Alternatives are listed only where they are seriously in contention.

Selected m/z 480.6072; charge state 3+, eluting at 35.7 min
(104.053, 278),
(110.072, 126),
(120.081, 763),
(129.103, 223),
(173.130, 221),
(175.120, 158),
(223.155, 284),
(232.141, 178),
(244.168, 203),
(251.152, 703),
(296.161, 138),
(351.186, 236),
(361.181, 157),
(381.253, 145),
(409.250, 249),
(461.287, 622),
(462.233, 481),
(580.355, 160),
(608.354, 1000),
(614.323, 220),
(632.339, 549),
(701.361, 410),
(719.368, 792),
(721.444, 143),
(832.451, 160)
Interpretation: HLPLFLSGLTEGR (0.99)
Mods: none
Elemental formula: C66H106N18O18
Calculated monoisotopic mass: 1438.7932 Da
Explained intensity: 81%
Cleavages seen: 9 of 12
Measured neutral mass: 1438.800 Da
Residues whose order the peaks leave open: H1-L2, P3-L4, G8-L9
Explained peaks:
175.120	y(1)
232.141	y(2)
361.181	y(3)
462.233	y(4)
632.339	y(6)
719.368	y(7)
832.451	y(8)
251.152	b(2)
461.287	b(4)
608.354	b(5)
721.444	b(6)
614.323	y(6)-H2O
701.361	y(7)-H2O
351.186	y(7)-H2O^2+
223.155	a(2)
110.072	imm. H
120.081	imm. F

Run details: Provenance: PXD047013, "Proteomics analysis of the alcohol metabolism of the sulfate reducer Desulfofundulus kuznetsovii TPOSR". Sample source (organism): Desulfofundulus sp. TPOSR. Sample conditions: strain: TPOSR (DSM 110707); genome: GCF_011393055.1; material: cells; treatment: lactate (20 mM) as electron donor; time: mid-exponential phase. Enzyme used for proteolysis: trypsin. MS instrument: Orbitrap Exploris 480 | fragmentation: HCD.